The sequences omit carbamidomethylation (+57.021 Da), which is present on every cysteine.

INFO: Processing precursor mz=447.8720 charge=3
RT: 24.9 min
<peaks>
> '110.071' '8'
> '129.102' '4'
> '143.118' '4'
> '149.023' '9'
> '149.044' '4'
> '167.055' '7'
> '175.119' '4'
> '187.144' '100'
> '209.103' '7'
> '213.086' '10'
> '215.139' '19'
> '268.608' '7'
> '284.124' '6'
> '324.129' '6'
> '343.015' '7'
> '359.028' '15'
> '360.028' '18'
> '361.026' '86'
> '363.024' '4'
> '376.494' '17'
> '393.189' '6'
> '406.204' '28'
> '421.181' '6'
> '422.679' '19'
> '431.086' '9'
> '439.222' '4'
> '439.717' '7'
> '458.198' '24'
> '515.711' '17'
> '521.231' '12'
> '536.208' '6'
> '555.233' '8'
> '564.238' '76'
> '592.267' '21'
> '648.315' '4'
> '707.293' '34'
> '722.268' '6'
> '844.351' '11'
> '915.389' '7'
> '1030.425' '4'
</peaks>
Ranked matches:
  TLPDAHDADSGSR, probability 99%
Mods: none
Calculated monoisotopic mass: 1340.5957 Da
Mass error: -1.1 ppm
Intensity explained: 69%
Backbone bonds with an ion: 9 of 12
Order not fixed by the main ion series: T1-L2, S10-S12
Peak annotations: imm(H) at 110.071, y1 at 175.119, a2 at 187.144, int(AH) at 209.103, int(PD) at 213.086, b2 at 215.139, int(PDA) at 284.124, int(DAH) at 324.129, y11^3+ at 376.494, y4 at 406.204, int(PDAH) at 421.181, y8^2+ at 422.679, y9^2+ at 458.198, y10^2+ at 515.711, y5 at 521.231, int(PDAHD) at 536.208, y11-H2O^2+ at 555.233, y11^2+ at 564.238, y6 at 592.267, y7 at 707.293, y8 at 844.351, y9 at 915.389, y10 at 1030.425

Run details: The analysed material came from Homo sapiens. Tandem mass spectra were obtained by HCD.